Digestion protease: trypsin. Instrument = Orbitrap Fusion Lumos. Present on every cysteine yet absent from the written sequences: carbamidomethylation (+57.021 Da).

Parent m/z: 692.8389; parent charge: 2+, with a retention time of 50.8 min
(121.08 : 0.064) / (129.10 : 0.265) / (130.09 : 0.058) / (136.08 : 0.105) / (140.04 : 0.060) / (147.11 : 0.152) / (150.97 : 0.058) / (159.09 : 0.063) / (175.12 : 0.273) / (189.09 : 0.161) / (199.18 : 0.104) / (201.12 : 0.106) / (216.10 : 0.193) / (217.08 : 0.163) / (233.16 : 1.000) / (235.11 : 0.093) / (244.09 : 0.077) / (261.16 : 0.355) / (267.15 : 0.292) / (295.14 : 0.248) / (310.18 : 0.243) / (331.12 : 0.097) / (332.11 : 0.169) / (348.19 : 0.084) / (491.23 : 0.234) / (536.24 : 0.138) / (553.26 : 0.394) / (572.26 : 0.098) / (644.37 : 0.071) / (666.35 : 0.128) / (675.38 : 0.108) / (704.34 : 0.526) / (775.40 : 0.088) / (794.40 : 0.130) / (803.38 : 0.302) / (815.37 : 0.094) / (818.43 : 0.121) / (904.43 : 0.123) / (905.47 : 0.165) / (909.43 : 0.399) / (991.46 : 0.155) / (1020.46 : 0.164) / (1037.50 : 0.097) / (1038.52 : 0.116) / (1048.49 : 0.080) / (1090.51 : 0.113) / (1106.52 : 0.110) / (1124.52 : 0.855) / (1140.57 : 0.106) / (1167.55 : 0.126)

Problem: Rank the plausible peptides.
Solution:
1. FLSQDQINEYK: 99%

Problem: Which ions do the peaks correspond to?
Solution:
233.16: a(2)
1124.52: y(9)
909.43: y(7)
553.26: y(4)
261.16: b(2)
129.10: y(1)-H2O
310.18: y(2)
216.10: int SQ
1020.46: y(8)-NH3
147.11: y(1)
536.24: y(4)-NH3
794.40: y(6)
666.35: y(5)
1106.52: y(9)-H2O
201.12: int LS
136.08: Y immonium
1037.50: y(8)
331.12: int SQD
348.19: b(3)
130.09: y(1)-NH3

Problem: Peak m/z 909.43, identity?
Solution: m/z 909.43 is assigned as y(7), that is, the last 7 residues (DQINEYK), charge 1+.

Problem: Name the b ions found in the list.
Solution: b2 and b3.

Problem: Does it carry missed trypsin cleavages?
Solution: No missed sites.